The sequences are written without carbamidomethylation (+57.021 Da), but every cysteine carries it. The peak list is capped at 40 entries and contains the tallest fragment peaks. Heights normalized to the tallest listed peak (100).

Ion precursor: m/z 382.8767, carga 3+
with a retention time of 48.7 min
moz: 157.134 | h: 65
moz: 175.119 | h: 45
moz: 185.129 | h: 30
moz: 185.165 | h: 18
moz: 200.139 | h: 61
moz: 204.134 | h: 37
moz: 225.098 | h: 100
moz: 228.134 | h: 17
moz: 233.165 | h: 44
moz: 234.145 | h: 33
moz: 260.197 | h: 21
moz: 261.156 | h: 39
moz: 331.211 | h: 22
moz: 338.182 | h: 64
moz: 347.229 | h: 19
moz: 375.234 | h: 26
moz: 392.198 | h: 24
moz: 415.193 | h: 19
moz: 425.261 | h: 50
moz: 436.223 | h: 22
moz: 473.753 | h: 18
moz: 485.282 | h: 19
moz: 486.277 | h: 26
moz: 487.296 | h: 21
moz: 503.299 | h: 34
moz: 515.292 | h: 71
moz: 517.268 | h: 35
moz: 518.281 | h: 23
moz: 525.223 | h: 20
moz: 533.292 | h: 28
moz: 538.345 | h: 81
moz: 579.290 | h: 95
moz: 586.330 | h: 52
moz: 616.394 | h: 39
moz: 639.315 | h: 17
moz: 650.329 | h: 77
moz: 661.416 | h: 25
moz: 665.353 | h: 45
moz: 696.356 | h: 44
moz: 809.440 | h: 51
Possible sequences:
1) ISHIYGELSK (prob. 0.99)
Mods: none | Elemental formula: C52H83N13O16 | Precursor mass error: +0.2 ppm | Matched intensity: 19% | Bond coverage: 7 of 9 | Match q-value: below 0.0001 | Protein match: RNA polymerase sigma factor RpoS (rpoS, O67437) | Location: 130-139 | Taxon: Aquifex aeolicus | Observed mass: 1145.608 Da
Assignments:
y2 234.145
y3 347.229
y5 533.292
y6 696.356
y7 809.440
y8 2+ 473.753
y9 2+ 517.268
b3 338.182

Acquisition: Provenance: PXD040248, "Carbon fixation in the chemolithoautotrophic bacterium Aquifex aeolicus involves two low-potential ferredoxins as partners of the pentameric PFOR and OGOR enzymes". Species of origin: Aquifex aeolicus. The digestion used trypsin. MS2 spectra: HCD, acquired on Q Exactive.